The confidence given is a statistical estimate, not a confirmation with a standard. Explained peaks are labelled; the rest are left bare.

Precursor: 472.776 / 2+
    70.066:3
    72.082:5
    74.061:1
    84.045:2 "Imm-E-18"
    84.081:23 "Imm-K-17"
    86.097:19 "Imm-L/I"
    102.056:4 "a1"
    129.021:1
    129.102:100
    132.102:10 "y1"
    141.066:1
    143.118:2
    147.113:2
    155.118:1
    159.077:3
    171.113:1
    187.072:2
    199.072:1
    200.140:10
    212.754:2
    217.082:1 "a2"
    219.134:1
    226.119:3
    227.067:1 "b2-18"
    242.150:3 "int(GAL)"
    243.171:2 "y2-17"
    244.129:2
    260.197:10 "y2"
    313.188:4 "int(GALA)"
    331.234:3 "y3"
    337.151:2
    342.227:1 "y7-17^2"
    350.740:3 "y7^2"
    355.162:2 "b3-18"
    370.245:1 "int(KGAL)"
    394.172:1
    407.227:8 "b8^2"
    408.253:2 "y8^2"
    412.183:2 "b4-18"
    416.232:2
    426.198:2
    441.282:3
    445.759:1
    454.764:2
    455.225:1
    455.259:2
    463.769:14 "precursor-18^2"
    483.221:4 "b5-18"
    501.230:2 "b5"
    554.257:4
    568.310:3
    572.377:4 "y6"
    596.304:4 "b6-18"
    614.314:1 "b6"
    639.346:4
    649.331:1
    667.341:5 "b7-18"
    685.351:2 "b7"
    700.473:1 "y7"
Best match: EDKGALAKL 99%
Theoretical neutral mass: 943.5338 Da
Intensity explained: 45%
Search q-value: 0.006
Stretches of unproven order: G4-A5

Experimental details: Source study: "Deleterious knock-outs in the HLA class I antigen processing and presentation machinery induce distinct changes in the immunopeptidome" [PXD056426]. Source species: Homo sapiens. Sample details: strain: HAP1; material: cultured cells; extract: HLA class I immunopeptides (W6/32 immunoprecipitation). Take into account that no protease digestion was applied to these peptides. Precursors were fragmented using HCD; instrument: Q Exactive HF.